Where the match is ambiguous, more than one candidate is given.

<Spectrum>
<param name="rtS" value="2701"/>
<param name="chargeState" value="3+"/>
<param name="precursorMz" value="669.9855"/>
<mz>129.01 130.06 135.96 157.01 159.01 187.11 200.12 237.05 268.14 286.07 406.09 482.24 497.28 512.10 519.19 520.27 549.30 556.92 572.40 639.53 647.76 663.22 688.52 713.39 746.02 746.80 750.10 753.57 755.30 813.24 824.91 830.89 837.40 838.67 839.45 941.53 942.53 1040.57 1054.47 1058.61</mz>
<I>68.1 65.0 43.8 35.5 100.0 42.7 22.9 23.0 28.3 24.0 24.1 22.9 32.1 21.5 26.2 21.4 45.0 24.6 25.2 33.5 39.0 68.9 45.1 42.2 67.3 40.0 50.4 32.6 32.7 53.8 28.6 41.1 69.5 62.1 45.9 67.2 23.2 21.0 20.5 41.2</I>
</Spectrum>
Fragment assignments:
y3 +CQR	406.09
y4 +L	519.19
y6 +GS	663.22
y7 +S	750.10
y8 +S	837.40
b10	1058.61
y1-H2O	157.01
y2-NH3	286.07
b10-H2O	1040.57
Candidate sequences:
1. KPPEFEGGESLSSGSLCQR, 0.90
Modifications: none | Theoretical neutral mass: 2006.9368 Da | Error: -1.0 ppm | Observed mass: 2006.935 Da | Order taken from the database: K1-S10, G14-S15, C17-R19

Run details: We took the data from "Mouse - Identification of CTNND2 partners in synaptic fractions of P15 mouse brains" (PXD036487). Sample species: Mus musculus. Brain subcellular fractionation gave CHAPS-solubilised synaptic membranes; co-IP used anti-CTNND2 or IgG cross-linked to protein G magnetic beads; on-bead trypsin/LysC digestion; C18 StageTip desalting; LC-MS/MS on an Orbitrap Fusion. Conditions of this sample: strain: Swiss; material: brain synaptic membrane fraction; time: postnatal day 15. Protease for the digest: trypsin. The peptide ions were fragmented by HCD; the mass spectrometer was Orbitrap Fusion. Fragment masses are of low resolution, good to about 0.5 m/z.